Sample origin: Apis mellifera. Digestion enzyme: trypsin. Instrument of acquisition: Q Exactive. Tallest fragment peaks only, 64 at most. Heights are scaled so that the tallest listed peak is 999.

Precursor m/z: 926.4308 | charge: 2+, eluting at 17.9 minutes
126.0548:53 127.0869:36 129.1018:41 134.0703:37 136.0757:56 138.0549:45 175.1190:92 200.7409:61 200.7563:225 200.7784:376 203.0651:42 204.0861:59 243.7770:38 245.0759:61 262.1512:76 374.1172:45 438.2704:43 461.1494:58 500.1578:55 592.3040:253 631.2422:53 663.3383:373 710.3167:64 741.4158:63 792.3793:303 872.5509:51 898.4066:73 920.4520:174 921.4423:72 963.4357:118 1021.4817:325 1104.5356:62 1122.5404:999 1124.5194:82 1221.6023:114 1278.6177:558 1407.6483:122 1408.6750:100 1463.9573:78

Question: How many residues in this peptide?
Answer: A total of 18 residues.

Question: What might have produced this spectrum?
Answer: LSDEEGVTTQEAGSSVSR, 99%

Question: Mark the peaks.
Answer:
175.1190	y1
203.0651	SD internal
245.0759	DE internal
262.1512	y2
374.1172	DEE internal
461.1494	SDEE internal
592.3040	y6
663.3383	y7
792.3793	y8
920.4520	y9
1021.4817	y10
1104.5356	y11-H2O
1122.5404	y11
1221.6023	y12
1278.6177	y13
1407.6483	y14

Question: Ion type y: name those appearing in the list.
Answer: y1, y2, y6, y7, y8, y9, y10, y11, y12, y13 and y14.